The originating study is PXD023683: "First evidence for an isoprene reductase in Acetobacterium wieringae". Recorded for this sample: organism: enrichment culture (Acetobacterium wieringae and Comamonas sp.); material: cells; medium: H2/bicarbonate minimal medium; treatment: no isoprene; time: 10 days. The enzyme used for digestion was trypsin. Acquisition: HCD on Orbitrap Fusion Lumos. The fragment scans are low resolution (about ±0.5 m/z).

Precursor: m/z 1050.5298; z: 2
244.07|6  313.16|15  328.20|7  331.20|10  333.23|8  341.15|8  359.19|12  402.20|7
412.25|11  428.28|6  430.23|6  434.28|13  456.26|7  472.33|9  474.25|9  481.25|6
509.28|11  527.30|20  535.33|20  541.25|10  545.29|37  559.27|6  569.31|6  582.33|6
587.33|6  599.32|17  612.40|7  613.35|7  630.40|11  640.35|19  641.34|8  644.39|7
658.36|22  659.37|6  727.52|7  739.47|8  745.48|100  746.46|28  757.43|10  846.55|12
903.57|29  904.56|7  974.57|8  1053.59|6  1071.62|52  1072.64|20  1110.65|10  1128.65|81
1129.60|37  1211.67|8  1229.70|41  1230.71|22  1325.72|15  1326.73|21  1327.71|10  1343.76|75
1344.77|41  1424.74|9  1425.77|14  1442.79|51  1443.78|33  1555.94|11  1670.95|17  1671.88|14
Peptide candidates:
1) ADGSVDIVNTGPAGTPLTTADK - 0.99
Modifications: none
Molecular formula: C88H146N24O35
Calculated mass: 2099.0382 Da
Error: +3.2 ppm
Matched intensity: 87%
Bonds covered: 16 of 21
Order not fixed by the main ion series: A1-G3, P16-L17, A20-K22
Interpreted peaks: 745.48 -> y7, 1128.65 -> y12, 1343.76 -> y14, 1071.62 -> y11, 1442.79 -> y15, 1344.77 -> y14 iso1, 1229.70 -> y13, 1129.60 -> y12 iso1, 545.29 -> b6, 1443.78 -> y15 iso1, 903.57 -> y9, 746.46 -> y7 iso1, 1230.71 -> y13 iso1, 658.36 -> b7, 1326.73 -> y14-NH3, 535.33 -> y5, 1072.64 -> y11 iso1, 527.30 -> b6-H2O, 640.35 -> b7-H2O, 1670.95 -> y17, 1325.72 -> y14-H2O, 313.16 -> b4-H2O, 1425.77 -> y15-NH3, 1671.88 -> y17 iso1, 434.28 -> y4, 846.55 -> y8, 630.40 -> a7 or y6-H2O, 1555.94 -> y16, 412.25 -> b5-H2O, 757.43 -> b8, 1110.65 -> y12-H2O, 331.20 -> b4, 1327.71 -> y14-NH3 iso1, 1424.74 -> a16 or y15-H2O, 739.47 -> b8-H2O, 333.23 -> y3, 1211.67 -> y13-H2O, 974.57 -> y10, 904.56 -> y9 iso1, 727.52 -> y7-H2O, 402.20 -> a5, 659.37 -> b7 iso1, 1053.59 -> y11-H2O, 430.23 -> b5, 244.07 -> b3